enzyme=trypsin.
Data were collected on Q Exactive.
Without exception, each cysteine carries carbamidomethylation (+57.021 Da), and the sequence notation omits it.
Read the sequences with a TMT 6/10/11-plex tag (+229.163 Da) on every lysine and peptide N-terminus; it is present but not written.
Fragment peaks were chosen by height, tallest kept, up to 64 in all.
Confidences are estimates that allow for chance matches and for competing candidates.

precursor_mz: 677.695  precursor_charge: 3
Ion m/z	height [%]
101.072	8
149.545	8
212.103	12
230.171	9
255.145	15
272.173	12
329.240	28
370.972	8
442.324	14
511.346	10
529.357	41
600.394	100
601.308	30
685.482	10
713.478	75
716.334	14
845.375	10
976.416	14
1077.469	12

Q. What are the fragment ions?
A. {"b4": 600.394, "b5": 713.478, "b3": 529.357, "y5": 601.308, "b1": 329.240, "y2-NH3": 255.145, "y6": 716.334, "b2": 442.324, "y8": 976.416, "y2": 272.173, "y9": 1077.469, "int NP": 212.103, "y7": 845.375, "a5": 685.482, "b3-H2O": 511.346, "whole tag": 230.171, "imm Q": 101.072}

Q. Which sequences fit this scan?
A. VISALLQTMEDQSNPR
Reliability: 0.99

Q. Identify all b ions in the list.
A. b1, b2, b3, b4 and b5.

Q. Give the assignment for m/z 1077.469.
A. The peak at m/z 1077.469 comes from y9, that is, the last 9 residues (TMEDQSNPR), charge 1+.

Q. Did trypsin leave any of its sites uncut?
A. No missed cleavages.

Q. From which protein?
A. Importin-5 (kpnb3, B8JHR9), residues 438 to 453.